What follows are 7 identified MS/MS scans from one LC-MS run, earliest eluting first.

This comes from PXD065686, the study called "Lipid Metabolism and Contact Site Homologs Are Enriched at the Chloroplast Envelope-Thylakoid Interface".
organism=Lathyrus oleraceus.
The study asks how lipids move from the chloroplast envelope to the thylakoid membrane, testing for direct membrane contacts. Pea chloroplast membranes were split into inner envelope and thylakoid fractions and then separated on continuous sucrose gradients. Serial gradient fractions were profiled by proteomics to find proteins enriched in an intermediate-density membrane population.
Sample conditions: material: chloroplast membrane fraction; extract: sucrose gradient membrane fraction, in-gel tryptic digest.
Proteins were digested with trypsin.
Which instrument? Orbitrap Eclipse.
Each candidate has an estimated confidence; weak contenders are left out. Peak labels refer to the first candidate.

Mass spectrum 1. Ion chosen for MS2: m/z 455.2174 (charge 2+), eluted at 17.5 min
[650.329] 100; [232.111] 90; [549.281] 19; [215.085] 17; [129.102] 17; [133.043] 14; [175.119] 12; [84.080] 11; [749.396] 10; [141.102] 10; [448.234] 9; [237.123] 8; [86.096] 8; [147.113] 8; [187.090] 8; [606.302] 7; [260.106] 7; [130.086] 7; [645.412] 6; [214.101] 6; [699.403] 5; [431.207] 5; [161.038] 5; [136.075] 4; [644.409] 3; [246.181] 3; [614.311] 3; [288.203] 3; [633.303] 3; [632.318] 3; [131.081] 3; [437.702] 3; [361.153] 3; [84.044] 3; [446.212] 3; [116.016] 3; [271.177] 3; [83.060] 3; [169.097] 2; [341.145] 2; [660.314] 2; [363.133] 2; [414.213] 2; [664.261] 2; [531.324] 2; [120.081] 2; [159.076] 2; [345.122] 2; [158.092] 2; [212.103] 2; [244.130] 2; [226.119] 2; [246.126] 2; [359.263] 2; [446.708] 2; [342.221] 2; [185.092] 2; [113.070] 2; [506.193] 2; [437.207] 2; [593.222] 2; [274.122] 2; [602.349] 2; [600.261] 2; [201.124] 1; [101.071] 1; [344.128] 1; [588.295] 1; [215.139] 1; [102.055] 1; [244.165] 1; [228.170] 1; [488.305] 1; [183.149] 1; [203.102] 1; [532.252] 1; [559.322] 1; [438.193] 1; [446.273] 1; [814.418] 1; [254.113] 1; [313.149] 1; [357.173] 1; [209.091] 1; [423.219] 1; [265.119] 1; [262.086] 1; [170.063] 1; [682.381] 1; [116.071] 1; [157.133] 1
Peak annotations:
| m/z | ion |
|---|---|
| 86.096 | L/I immonium |
| 133.043 | a1+ |
| 158.092 | y1-NH3+ |
| 175.119 | y1+ |
| 185.092 | internal-TT-H2O |
| 201.124 | internal-VT |
| 203.102 | internal-TT |
| 232.111 | a2+ |
| 246.126 | internal-C(+57.02)I-CO |
| 260.106 | b2+ |
| 262.086 | internal-TC(+57.02) |
| 271.177 | y2-NH3+ |
| 274.122 | internal-C(+57.02)I |
| 288.203 | y2+ |
| 345.122 | internal-TTC(+57.02)-H2O |
| 361.153 | b3+ |
| 363.133 | internal-TTC(+57.02) |
| 431.207 | y3-NH3+ |
| 446.212 | precursor-H2O++ |
| 446.708 | precursor-NH3++ |
| 448.234 | y3+ |
| 532.252 | y4-NH3+ |
| 549.281 | y4+ |
| 632.318 | y5-H2O+ |
| 633.303 | y5-NH3+ |
| 650.329 | y5+ |
| 749.396 | y6+ |
Candidate: C(+57.02)VTTC(+57.02)IR
Estimated probability: 0.99
Matched intensity: 60%
Order not shown by the fragments: none

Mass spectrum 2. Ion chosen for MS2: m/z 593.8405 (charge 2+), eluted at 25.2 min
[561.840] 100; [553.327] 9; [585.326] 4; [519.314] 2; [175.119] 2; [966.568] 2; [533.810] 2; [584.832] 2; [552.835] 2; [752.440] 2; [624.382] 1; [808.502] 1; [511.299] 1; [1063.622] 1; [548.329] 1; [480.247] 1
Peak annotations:
| m/z | ion |
|---|---|
| 175.119 | y1+ |
| 511.299 | b5+ |
| 561.840 | precursor-CH4SO++ |
| 584.832 | precursor-H2O++ |
| 585.326 | precursor-NH3++ |
| 624.382 | b6+ |
| 752.440 | b7+ |
| 808.502 | y7-CH4SO+ |
| 966.568 | y9-CH4SO+ |
Candidate: RSAPVLQM(+15.99)IR
Estimated probability: 0.90
Matched intensity: 86%
Order not shown by the fragments: R1-V5, M8-I9

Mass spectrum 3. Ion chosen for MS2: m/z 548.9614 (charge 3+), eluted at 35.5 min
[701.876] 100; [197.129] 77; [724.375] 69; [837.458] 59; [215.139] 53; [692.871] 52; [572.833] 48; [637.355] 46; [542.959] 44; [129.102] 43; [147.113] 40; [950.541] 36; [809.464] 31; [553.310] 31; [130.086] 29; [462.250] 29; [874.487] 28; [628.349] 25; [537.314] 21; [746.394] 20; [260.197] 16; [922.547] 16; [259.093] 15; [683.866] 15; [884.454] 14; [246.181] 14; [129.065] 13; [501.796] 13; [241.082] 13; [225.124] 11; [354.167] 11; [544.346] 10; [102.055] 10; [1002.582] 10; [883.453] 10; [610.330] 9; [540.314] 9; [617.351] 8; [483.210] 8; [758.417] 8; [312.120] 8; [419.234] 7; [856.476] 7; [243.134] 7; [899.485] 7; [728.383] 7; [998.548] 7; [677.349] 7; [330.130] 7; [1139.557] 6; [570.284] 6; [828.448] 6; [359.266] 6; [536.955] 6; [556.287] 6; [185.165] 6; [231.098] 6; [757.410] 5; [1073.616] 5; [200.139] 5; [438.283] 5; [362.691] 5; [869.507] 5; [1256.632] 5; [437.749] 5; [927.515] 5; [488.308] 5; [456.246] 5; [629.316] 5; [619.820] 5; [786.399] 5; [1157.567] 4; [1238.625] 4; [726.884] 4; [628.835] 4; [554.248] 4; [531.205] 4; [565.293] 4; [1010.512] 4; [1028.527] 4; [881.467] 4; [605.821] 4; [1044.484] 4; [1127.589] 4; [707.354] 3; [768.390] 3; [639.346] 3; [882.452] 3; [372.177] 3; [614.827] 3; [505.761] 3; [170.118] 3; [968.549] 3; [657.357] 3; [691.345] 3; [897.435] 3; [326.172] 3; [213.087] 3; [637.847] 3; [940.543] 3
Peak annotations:
| m/z | ion |
|---|---|
| 102.055 | a1+ |
| 129.102 | y1-H2O+ |
| 130.086 | y1-NH3+ |
| 147.113 | y1+ |
| 200.139 | internal-AK |
| 215.139 | a2+ |
| 225.124 | b2-H2O+ |
| 231.098 | internal-EE-CO |
| 241.082 | internal-EE-H2O |
| 243.134 | b2+ |
| 246.181 | y2+ |
| 259.093 | internal-EE |
| 312.120 | internal-EEA-H2O |
| 330.130 | internal-EEA |
| 354.167 | b3-H2O+ |
| 359.266 | y3+ |
| 372.177 | b3+ |
| 437.749 | y7++ |
| 483.210 | b4-H2O+ |
| 488.308 | y4+ |
| 501.796 | y8++ |
| 505.761 | b9-H2O++ |
| 537.314 | y9++ |
| 542.959 | precursor-H2O+++ |
| 554.248 | b5-H2O+ |
| 570.284 | b10-H2O++ |
| 572.833 | y10++ |
| 617.351 | y5+ |
| 628.349 | y11-H2O++ |
| 628.835 | y11-NH3++ |
| 637.355 | y11++ |
| 691.345 | b12-H2O++ |
| 692.871 | y12-H2O++ |
| 701.876 | y12++ |
| 728.383 | y6-H2O+ |
| 746.394 | y6+ |
| 758.417 | y13++ |
| 856.476 | y7-H2O+ |
| 874.487 | y7+ |
| 881.467 | b8-H2O+ |
| 882.452 | b8-NH3+ |
| 899.485 | b8+ |
| 1002.582 | y8+ |
| 1010.512 | b9-H2O+ |
| 1028.527 | b9+ |
| 1073.616 | y9+ |
| 1139.557 | b10-H2O+ |
| 1157.567 | b10+ |
Candidate: EIEEAAKKEEELVK
Estimated probability: 0.99
Matched intensity: 57%
Order not shown by the fragments: none
Likely also present: RAPIDGNLLK, charge 2, m/z 548.83; its peaks: y2+ 260.197, b4+ 438.283, y5+ 544.346, b5+ 553.310, b6+ 610.330, b7+ 724.375, b8+ 837.458, y8+ 869.507, y9+ 940.543, b9+ 950.541

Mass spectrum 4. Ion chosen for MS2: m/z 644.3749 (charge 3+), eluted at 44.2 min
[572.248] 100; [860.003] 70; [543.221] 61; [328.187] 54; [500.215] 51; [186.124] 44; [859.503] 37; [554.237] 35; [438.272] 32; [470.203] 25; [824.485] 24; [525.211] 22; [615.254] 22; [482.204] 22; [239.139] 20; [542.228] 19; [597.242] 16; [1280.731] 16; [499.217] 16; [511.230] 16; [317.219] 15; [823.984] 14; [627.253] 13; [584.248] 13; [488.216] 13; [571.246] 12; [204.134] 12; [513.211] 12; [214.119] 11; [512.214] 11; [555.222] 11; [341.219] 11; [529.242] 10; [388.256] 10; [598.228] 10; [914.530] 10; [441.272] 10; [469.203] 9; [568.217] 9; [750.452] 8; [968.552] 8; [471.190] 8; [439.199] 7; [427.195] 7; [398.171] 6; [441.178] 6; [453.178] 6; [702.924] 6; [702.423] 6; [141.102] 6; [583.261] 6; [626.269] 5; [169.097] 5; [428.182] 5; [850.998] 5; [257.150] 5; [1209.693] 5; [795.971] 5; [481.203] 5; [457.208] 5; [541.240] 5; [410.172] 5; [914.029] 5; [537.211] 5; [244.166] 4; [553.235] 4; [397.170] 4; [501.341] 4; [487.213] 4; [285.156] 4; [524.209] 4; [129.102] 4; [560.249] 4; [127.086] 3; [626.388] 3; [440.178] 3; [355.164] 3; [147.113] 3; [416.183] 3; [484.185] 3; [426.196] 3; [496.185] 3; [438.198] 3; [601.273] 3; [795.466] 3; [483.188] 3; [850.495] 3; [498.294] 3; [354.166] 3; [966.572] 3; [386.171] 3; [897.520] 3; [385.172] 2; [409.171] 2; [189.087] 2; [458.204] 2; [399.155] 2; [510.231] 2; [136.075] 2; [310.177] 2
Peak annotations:
| m/z | ion |
|---|---|
| 129.102 | y1-H2O+ |
| 147.113 | y1+ |
| 186.124 | a2+ |
| 214.119 | b2+ |
| 244.166 | y2+ |
| 285.156 | b3+ |
| 341.219 | y3+ |
| 438.272 | y4+ |
| 702.423 | y13++ |
| 702.924 | y13++ iso1 |
| 750.452 | y7+ |
| 823.984 | y16++ |
| 824.485 | y16++ iso1 |
| 850.495 | y17-H2O++ |
| 850.998 | y17-H2O++ iso1 |
| 859.503 | y17++ |
| 860.003 | y17++ iso1 |
Candidate: NVAGSVGIIVRDPSKPPPK
Estimated probability: 0.99
Matched intensity: 24%
Order not shown by the fragments: N1-V2, G4-V6, G7-D12, P13-K15

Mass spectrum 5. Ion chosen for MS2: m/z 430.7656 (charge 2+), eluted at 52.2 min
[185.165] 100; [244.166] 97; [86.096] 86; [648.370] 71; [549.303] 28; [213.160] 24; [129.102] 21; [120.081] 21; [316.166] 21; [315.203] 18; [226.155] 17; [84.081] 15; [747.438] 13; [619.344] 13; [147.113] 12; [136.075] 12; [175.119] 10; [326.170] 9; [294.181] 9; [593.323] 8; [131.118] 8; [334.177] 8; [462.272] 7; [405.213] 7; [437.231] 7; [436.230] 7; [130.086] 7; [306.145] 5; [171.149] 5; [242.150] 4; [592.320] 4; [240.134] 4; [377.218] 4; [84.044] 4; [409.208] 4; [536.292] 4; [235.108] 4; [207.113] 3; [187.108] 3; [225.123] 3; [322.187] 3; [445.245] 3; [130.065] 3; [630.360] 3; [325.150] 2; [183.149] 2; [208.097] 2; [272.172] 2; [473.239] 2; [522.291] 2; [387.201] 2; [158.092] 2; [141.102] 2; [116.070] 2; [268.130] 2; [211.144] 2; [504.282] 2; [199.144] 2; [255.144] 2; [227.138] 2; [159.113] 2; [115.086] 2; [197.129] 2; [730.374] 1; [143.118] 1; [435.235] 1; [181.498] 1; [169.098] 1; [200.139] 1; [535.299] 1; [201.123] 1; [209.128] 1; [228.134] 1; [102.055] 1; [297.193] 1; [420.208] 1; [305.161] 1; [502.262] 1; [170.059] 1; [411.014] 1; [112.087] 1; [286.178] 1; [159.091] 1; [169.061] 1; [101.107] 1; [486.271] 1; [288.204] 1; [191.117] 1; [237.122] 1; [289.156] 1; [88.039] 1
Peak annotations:
| m/z | ion |
|---|---|
| 84.081 | K-NH3 immonium |
| 86.096 | L/I immonium |
| 101.107 | K immonium |
| 120.081 | F immonium |
| 129.102 | y1-H2O+ |
| 130.086 | y1-NH3+ |
| 141.102 | internal-AP-CO |
| 147.113 | y1+ |
| 159.113 | internal-VS-CO |
| 169.098 | internal-AP |
| 171.149 | internal-VV-CO |
| 185.165 | a2+ |
| 187.108 | internal-VS |
| 199.144 | internal-VV |
| 207.113 | internal-SF-CO |
| 213.160 | b2+ |
| 226.155 | y2-H2O+ |
| 227.138 | y2-NH3+ |
| 235.108 | internal-SF |
| 244.166 | y2+ |
| 286.178 | internal-VVS |
| 297.193 | y3-H2O+ |
| 306.145 | internal-SFA |
| 315.203 | y3+ |
| 316.166 | internal-FAP |
| 334.177 | internal-VSF |
| 405.213 | internal-VSFA |
| 445.245 | y4-NH3+ |
| 462.272 | y4+ |
| 549.303 | y5+ |
| 630.360 | y6-H2O+ |
| 648.370 | y6+ |
| 747.438 | y7+ |
Candidate: LVVSFAPK
Estimated probability: 0.99
Matched intensity: 78%
Order not shown by the fragments: none

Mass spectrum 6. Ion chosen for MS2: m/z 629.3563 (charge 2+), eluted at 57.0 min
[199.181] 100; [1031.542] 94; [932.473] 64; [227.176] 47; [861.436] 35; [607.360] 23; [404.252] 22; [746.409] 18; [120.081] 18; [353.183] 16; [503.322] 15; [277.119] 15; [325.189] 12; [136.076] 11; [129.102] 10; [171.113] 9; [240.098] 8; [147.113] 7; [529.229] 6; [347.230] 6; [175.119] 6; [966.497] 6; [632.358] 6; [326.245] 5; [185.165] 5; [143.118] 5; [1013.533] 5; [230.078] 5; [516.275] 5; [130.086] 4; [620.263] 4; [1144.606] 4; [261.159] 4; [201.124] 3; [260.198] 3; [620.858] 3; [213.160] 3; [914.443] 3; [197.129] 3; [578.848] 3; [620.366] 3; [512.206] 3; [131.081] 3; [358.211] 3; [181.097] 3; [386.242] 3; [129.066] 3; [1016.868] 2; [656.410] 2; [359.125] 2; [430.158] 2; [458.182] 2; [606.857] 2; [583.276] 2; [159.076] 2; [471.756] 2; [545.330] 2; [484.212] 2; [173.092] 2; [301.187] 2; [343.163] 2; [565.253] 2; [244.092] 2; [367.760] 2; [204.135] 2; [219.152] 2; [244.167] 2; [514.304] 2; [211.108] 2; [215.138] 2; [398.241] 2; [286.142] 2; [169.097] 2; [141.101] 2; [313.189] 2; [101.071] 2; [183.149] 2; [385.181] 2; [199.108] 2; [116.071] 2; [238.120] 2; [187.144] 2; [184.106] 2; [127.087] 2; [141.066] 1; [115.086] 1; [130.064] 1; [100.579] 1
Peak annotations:
| m/z | ion |
|---|---|
| 129.102 | y1-H2O+ |
| 130.086 | y1-NH3+ |
| 143.118 | internal-VA-CO |
| 147.113 | y1+ |
| 171.113 | internal-VA |
| 185.165 | internal-IV-CO |
| 199.181 | a2+ |
| 201.124 | internal-SL |
| 213.160 | internal-IV |
| 227.176 | b2+ |
| 230.078 | internal-DN |
| 244.092 | internal-NE |
| 260.198 | y2+ |
| 286.142 | internal-VAD |
| 326.245 | b3+ |
| 343.163 | internal-NEV |
| 347.230 | y3+ |
| 386.242 | y4-H2O+ |
| 404.252 | y4+ |
| 430.158 | internal-ADNE |
| 503.322 | y5+ |
| 516.275 | y10++ |
| 632.358 | y6+ |
| 746.409 | y7+ |
| 861.436 | y8+ |
| 932.473 | y9+ |
| 1013.533 | y10-H2O+ |
| 1031.542 | y10+ |
Candidate: LIVADNEVGSLK
Estimated probability: 0.99
Matched intensity: 68%
Order not shown by the fragments: none

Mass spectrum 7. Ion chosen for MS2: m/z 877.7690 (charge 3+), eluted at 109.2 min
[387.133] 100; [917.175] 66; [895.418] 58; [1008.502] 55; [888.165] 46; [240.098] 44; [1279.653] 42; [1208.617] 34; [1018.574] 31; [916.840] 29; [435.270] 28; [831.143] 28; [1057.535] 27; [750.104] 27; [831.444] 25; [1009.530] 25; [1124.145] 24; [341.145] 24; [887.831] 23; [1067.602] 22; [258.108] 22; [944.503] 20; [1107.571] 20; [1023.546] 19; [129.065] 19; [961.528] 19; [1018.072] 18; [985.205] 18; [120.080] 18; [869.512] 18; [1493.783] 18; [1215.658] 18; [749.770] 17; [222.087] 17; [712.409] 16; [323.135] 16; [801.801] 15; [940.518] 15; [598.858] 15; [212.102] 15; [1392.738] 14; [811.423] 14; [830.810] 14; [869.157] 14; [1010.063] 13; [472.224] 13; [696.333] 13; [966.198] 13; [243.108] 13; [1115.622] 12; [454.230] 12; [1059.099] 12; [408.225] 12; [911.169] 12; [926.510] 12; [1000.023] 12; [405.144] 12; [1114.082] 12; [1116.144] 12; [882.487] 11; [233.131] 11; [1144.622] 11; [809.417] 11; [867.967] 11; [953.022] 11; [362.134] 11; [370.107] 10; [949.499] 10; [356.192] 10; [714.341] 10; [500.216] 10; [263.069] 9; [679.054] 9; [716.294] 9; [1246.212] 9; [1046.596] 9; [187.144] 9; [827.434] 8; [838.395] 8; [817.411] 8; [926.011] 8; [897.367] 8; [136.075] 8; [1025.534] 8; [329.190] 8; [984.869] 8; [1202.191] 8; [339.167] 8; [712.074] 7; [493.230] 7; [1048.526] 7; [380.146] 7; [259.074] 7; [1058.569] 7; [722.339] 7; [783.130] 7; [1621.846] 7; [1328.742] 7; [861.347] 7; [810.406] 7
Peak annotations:
| m/z | ion |
|---|---|
| 136.075 | Y immonium |
| 240.098 | b2-H2O+ |
| 258.108 | b2+ |
| 341.145 | b3-CH4SO+ |
| 362.134 | internal-DTY-H2O |
| 380.146 | internal-DTY |
| 387.133 | b3-H2O+ |
| 405.144 | b3+ |
| 454.230 | b4-CH4SO+ |
| 493.230 | internal-IDTY |
| 500.216 | b4-H2O+ |
| 716.294 | b6-H2O+ |
| 811.423 | y15++ |
| 838.395 | y7+ |
| 867.967 | y16++ |
| 895.418 | y8+ |
| 897.367 | b7+ |
| 944.503 | y9-CH4SO+ |
| 949.499 | y17++ |
| 1000.023 | y18++ |
| 1008.502 | y9+ |
| 1025.534 | y19-CH4SO++ |
| 1048.526 | y19-H2O++ |
| 1057.535 | y19++ |
| 1107.571 | y10+ |
| 1114.082 | y20++ |
| 1144.622 | y11-CH4SO+ |
| 1208.617 | y11+ |
| 1215.658 | y12-CH4SO+ |
| 1279.653 | y12+ |
| 1328.742 | y13-CH4SO+ |
| 1392.738 | y13+ |
| 1493.783 | y14+ |
| 1621.846 | y15+ |
Candidate: EQM(+15.99)IDTYLQTLATVLGSM(+15.99)EEAKK
Estimated probability: 0.99
Matched intensity: 40%
Order not shown by the fragments: E1-Q2, S17-K23